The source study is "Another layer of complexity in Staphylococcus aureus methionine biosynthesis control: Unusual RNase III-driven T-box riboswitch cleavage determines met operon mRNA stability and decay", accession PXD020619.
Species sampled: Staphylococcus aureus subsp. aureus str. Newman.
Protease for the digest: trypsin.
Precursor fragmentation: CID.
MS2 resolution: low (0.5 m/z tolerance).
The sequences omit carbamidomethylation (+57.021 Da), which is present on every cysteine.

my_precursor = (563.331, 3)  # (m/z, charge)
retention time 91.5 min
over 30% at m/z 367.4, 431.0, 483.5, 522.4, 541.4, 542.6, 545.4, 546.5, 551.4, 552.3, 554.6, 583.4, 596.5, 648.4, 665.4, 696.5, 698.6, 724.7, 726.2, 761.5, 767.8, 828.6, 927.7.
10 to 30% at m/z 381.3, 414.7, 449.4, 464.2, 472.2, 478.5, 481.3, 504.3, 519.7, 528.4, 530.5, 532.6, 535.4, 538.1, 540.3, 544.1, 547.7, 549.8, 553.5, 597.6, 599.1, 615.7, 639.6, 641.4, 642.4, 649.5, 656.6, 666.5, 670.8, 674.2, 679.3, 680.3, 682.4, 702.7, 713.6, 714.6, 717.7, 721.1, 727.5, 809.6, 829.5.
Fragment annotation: 483.5 [y5], 596.5 [y6], 727.5 [y7], 828.6 [y8], 927.7 [y9], 648.4 [b6], 761.5 [b7], 381.3 [b7^2], 431.0 [b8^2], 481.3 [b9^2], 682.4 [b13^2], 767.8 [b15^2], 597.6 [y6 M+1], 649.5 [b6 M+1], 829.5 [y8 M+1]
Putative IDs:
1) SVK[+8.0142]PNNIVTMLSAGIK[+8.0142] (prob. 99%)
Mods: a heavy SILAC label on K3 and a heavy SILAC label on K16 | Elemental formula: C61[13C]12H130N16[15N]4O22S | Theoretical neutral mass: 1686.9673 Da | Share of listed intensity explained: 28% | Observed mass: 1686.971 Da | Residues whose order the peaks leave open: S1-N6, S12-A13, G14-I15